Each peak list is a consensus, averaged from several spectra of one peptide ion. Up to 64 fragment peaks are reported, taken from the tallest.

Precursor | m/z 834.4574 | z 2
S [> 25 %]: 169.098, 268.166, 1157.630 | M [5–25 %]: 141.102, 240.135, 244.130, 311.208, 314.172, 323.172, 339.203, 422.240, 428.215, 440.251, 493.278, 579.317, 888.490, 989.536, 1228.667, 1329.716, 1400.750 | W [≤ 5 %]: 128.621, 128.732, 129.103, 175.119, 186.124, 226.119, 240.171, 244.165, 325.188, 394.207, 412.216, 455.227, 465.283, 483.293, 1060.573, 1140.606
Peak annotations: 175.12 = y1+, 888.49 = y8+, 989.54 = y9+, 1060.57 = y10+, 1157.63 = y11+, 579.32 = y11++, 1228.67 = y12+, 1329.72 = y13+, 1400.75 = y14+, 169.10 = b2+, 268.17 = b3+, 339.20 = b4+, 440.25 = b5+, 1140.61 = y11-NH3+, 422.24 = b5-H2O+, 493.28 = b6-H2O+, 141.10 = a2+, 240.17 = a3+, 311.21 = a4+, 226.12 = internal ATA-H2O, 240.14 = internal APA, 244.13 = internal ATA, 455.23 = internal PATGQ
Peptide call: PAVATAPATGQVQSLTR
Posterior probability: 99%
Mods: none
Elemental formula: C71H122N22O24
Backbone bonds with an ion: 9 of 16
Protein's organism: Escherichia coli
Stretches of unproven order: P1-A2, G10-T16

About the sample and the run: Sample: Escherichia coli. Fragmentation was carried out by HCD.